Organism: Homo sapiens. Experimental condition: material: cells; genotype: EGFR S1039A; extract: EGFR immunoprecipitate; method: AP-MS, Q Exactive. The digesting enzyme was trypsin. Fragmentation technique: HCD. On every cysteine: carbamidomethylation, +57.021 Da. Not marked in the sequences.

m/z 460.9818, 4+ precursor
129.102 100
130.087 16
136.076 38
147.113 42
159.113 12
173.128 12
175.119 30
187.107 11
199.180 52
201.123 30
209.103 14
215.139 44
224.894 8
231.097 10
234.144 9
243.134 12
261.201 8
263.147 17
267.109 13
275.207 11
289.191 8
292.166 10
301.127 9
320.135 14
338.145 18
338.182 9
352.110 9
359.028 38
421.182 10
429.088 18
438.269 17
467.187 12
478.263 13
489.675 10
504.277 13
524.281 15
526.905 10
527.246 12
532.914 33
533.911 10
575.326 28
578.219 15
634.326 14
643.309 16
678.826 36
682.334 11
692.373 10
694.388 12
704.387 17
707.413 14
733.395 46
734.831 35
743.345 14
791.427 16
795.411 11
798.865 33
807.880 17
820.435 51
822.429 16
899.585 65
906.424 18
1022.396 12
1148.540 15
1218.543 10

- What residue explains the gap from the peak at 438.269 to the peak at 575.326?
  It works out to 137.057, which fits histidine (H) (residue mass 137.059).

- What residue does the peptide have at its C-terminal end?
  Lysine, symbol K.

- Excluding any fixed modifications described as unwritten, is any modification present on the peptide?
  None.

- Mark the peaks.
  y1-H2O	129.102
y1-NH3	130.087
immonium Y	136.076
y1	147.113
a2	199.180
y2	275.207
int(EAH-H2O)	320.135
int(EAH)	338.145
y3	438.269
int(EEAH)	467.187
y4	575.326
y10^2	643.309
y11^2	678.826
y12-NH3^2	734.831
y12^2	743.345
y13-H2O^2	798.865
y13^2	807.880
y7	906.424
y9	1148.540

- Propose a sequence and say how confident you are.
  ILEEAHELSEDHYKK (confidence 99%)